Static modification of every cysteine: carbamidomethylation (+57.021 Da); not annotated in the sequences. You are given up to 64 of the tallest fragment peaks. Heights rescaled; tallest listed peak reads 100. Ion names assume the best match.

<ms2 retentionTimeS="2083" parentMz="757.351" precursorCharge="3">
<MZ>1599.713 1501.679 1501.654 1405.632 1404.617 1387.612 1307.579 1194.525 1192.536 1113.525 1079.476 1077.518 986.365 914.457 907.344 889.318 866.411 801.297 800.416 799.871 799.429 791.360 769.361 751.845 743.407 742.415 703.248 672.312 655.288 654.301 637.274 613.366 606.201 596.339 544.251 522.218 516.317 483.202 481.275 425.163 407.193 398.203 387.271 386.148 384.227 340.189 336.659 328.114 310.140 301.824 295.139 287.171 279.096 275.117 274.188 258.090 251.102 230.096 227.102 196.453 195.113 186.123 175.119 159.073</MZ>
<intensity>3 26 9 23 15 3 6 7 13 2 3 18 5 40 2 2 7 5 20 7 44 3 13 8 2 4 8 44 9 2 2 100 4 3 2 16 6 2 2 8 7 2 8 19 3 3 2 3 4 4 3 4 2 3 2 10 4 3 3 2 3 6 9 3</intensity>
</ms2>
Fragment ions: 175.119 -> y1, 274.188 -> y2, 387.271 -> y3, 516.317 -> y4, 613.366 -> y5, 742.415 -> y6, 799.429 -> y7, 914.457 -> y8, 1077.518 -> y9, 1192.536 -> y10, 1307.579 -> y11, 654.301 -> y11^2+, 1404.617 -> y12, 1501.679 -> y13, 799.871 -> y14^2+, 287.171 -> b3, 384.227 -> b4, 544.251 -> b5, 672.312 -> b6, 336.659 -> b6^2+, 769.361 -> b7, 866.411 -> b8, 596.339 -> y5-NH3, 1387.612 -> y12-NH3, 791.360 -> y14-NH3^2+, 655.288 -> b6-NH3, 186.123 -> internal GK, 195.113 -> internal PP, 227.102 -> internal EP, 230.096 -> internal PC-CO, 251.102 -> internal DY-CO, 258.090 -> internal PC, 279.096 -> internal DY, 310.140 -> internal PPD, 328.114 -> internal PDD, 340.189 -> internal PEL, 386.148 -> internal PCQ, 407.193 -> internal PPPD, 425.163 -> internal PPDD, 483.202 -> internal PCQP, 522.218 -> internal PPPDD, 606.201 -> internal PDDYD, 1405.632 -> y12 13C
Sequence: TGKPCQPPPDDYDGEPELVR
Est. probability: 0.99
Mods: only the fixed ones | Elemental formula: C97H148N26O35S | Calculated monoisotopic mass: 2269.0321 Da | Matched intensity: 84% | Cleavages seen: 17 of 19 | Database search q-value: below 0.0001 | Protein: Uncharacterized protein (SMACR_01260, A0A8S8ZZM8) | Protein positions: 160-179 | Taxon: Sordaria macrospora | Neutral mass: 2269.031 Da

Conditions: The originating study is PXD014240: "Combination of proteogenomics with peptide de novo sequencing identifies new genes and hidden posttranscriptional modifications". Species of origin: Sordaria macrospora. Experimental condition: strain: R19027 (wild type); genotype: wild type; genome: PRJNA391581; material: mycelium; time: 7 days; medium: BMM liquid medium; method: trypsin digestion, pH 8. Proteins were proteolysed with trypsin.